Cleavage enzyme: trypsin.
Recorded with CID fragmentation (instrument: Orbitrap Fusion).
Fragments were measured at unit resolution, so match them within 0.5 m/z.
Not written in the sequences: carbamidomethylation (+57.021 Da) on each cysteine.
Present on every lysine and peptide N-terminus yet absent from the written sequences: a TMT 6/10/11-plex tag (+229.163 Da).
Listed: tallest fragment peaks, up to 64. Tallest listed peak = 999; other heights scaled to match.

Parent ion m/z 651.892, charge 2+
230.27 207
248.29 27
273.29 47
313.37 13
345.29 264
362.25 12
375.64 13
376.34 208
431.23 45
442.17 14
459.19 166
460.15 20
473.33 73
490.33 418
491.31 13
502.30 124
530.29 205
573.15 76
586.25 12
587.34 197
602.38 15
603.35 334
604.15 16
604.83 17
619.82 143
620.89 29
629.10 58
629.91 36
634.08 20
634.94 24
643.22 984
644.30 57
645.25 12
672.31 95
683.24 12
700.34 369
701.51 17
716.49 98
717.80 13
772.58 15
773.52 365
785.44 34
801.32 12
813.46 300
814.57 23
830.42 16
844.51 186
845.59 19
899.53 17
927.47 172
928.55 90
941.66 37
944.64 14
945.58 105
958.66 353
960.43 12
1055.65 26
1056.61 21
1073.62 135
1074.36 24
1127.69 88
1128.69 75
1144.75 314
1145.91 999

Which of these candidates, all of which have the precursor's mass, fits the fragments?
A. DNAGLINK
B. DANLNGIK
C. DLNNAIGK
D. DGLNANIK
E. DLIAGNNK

A

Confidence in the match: firm, 99%
Explained peaks: 345.29 -> b_1, 376.34 -> y_1, 431.23 -> a_2, 459.19 -> b_2, 460.15 -> b_2 13C, 473.33 -> y_2-NH3, 490.33 -> y_2, 491.31 -> y_2 13C, 502.30 -> a_3, 530.29 -> b_3, 587.34 -> b_4, 603.35 -> y_3, 604.15 -> y_3 13C, 643.22 -> p-H2O²⁺, 700.34 -> b_5, 701.51 -> b_5 13C, 716.49 -> y_4, 773.52 -> y_5, 785.44 -> a_6, 813.46 -> b_6, 814.57 -> b_6 13C, 844.51 -> y_6, 845.59 -> y_6 13C, 927.47 -> b_7, 928.55 -> b_7 13C, 941.66 -> y_7-NH3, 958.66 -> y_7